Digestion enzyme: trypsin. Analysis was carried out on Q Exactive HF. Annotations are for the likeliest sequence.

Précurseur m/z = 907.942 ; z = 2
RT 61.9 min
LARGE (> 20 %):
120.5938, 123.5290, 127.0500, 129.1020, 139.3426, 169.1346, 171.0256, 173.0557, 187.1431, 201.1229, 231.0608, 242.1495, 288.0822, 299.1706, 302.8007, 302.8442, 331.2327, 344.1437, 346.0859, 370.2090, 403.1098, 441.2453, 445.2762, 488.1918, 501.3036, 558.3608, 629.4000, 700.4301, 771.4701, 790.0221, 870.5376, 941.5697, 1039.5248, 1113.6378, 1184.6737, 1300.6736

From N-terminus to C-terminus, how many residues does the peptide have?
It contains 19 residues.

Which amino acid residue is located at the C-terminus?
Lysine (K)

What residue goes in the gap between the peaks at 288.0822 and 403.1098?
They sit 115.0276 apart, and that matches aspartate (D) (residue mass 115.0269).

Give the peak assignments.
y1-H2O 129.1020
b2 173.0557
internal DD 231.0608
internal AVA 242.1495
b3 288.0822
internal ALN 299.1706
y3 331.2327
internal DDL 344.1437
internal DDD 346.0859
internal AALN 370.2090
b4 403.1098
y4 445.2762
y5 558.3608
y6 629.4000
y7 700.4301
y8 771.4701
y9 870.5376
y10 941.5697
y12 1113.6378
y13 1184.6737

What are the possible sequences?
GDDDLDAGDAVAAALNALK [0.99]

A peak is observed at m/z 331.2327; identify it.
m/z 331.2327 is labelled y3, which refers to the last 3 residues (ALK), charge 1+.

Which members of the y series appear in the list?
y3, y4, y5, y6, y7, y8, y9, y10, y12 and y13.

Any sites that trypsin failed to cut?
None.

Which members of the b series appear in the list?
b2, b3 and b4.